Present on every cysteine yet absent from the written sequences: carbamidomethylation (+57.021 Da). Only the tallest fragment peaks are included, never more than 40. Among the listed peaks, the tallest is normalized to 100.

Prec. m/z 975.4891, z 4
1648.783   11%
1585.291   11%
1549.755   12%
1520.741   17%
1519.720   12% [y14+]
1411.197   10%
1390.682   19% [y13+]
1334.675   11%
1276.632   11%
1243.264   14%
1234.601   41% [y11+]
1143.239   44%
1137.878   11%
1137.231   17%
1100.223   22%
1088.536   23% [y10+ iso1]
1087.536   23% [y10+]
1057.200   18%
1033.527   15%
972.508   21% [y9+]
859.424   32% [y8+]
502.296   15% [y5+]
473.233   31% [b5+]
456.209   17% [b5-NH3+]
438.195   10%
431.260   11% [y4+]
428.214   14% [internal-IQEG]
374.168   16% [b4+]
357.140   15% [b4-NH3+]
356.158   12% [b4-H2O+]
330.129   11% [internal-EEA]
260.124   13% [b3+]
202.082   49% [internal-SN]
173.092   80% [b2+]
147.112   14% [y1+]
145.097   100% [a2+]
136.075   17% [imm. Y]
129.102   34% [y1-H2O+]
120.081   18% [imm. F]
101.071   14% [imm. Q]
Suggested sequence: TASNVEEAFINTAKEIYEKIQEGVFDINNEANGIK
Certainty: probable
Modifications: none
Precursor error: +0.0 ppm
Cleavages seen: 13 of 34
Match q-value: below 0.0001
Taxon: Mus musculus

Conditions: The sample was prepared from Mus musculus. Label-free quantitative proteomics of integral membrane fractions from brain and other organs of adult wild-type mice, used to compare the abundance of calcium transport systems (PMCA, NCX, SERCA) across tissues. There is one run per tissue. Sample details: genotype: wild type; material: forebrain; extract: integral membrane fraction (carbonate-extracted); time: adult. The protease used was trypsin.